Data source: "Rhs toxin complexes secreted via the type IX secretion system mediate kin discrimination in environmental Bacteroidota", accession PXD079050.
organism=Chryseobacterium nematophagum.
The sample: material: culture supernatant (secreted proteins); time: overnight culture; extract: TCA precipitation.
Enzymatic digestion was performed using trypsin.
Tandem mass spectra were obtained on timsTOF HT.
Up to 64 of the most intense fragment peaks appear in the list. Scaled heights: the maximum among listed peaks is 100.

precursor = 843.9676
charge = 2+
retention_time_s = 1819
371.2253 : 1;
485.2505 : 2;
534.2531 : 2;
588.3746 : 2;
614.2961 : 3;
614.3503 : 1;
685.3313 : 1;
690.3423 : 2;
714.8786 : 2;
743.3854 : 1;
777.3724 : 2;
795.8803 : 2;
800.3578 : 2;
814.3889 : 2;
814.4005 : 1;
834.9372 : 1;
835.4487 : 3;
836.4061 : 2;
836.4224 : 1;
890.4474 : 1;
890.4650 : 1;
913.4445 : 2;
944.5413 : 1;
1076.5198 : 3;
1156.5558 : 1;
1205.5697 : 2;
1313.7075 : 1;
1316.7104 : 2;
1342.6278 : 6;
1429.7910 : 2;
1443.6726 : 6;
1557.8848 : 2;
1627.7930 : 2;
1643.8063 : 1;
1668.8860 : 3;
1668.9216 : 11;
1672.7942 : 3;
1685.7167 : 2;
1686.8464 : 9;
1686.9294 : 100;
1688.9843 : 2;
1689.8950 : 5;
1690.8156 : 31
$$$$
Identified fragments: 371.2253 b3+, 588.3746 y5+, 614.3503 b5+, 743.3854 b6+, 835.4487 precursor-NH3++, 944.5413 y8+, 1313.7075 b11+, 1316.7104 y11+, 1429.7910 y12+, 1557.8848 y13+, 1686.9294 precursor+
Interpretation: EKLDKEENITLNLK
Assignment confidence: high, 90%
Modifications: none; Molecular formula: C73H127N19O26; Explained intensity: 50%; Observed mass: 1685.921 Da; Order not shown by the fragments: D4-K5, E7-I9, T10-L11, N12-K14